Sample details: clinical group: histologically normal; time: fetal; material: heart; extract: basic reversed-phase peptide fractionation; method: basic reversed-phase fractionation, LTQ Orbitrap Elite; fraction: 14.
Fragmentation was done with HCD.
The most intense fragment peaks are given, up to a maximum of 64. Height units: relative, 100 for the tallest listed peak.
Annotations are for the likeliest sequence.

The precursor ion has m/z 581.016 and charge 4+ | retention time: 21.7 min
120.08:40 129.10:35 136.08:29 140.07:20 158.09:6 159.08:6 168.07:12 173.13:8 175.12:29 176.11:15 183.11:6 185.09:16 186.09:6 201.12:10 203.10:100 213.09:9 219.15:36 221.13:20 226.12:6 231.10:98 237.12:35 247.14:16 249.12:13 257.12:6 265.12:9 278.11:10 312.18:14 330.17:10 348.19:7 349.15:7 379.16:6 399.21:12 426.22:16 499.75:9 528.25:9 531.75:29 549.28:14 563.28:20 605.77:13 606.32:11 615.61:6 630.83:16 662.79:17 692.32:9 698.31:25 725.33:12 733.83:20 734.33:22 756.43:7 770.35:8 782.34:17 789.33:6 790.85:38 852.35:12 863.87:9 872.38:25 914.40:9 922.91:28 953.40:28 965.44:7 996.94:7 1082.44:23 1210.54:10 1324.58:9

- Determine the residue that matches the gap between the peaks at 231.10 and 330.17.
  Here the gap is 99.07, a match for valine (V) with its residue mass of 99.07.

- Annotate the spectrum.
  y1 = 175.12; y2 = 312.18; y3 = 426.22; y4 = 563.28; y5 = 692.32; y6 = 852.35; y7 = 953.40; y8 = 1082.44; y9 = 1210.54; y9^2 = 605.77; y10 = 1324.58; y10^2 = 662.79; y11^2 = 698.31; y12^2 = 733.83; y13^2 = 790.85; y14^2 = 872.38; y15^2 = 922.91; y15^3 = 615.61; b2 = 231.10; b3 = 330.17; y1-NH3 = 158.09; y13-NH3^2 = 782.34; y14-NH3^2 = 863.87; y15-NH3^2 = 914.40; b2-H2O = 213.09; a2 = 203.10; internal NA = 186.09; internal VF-CO = 219.15; internal FT-CO = 221.13; internal TY-CO = 237.12; internal VF = 247.14; internal FT = 249.12; internal NAA = 257.12; internal TY = 265.12; internal YN = 278.11; internal VFT = 348.19; internal YNA = 349.15; internal TYN = 379.16; immonium F = 120.08; immonium Y = 136.08; y12^2+i = 734.33

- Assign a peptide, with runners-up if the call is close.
  TEVFTYNAANKETC[Carbamidomethyl]EHNHR
Confidence: 99%

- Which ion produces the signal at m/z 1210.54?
  The peak at m/z 1210.54 is the ion y9, which here means the last 9 residues (KETCEHNHR), charge 1+.